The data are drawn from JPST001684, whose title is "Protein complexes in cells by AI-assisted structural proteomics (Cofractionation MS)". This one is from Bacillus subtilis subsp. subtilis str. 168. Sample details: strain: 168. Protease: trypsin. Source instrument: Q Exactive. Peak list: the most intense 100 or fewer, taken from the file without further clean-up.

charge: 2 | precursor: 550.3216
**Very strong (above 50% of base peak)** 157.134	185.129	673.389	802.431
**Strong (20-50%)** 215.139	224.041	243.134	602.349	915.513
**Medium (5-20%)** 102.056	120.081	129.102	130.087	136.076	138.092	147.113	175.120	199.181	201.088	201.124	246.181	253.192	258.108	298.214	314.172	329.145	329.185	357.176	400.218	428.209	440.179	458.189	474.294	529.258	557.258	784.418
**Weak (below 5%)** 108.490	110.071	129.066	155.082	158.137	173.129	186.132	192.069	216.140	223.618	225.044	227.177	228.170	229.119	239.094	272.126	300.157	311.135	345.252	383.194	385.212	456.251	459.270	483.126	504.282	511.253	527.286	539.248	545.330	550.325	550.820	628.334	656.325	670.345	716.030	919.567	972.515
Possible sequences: not identified
Measured neutral mass: 1098.629 Da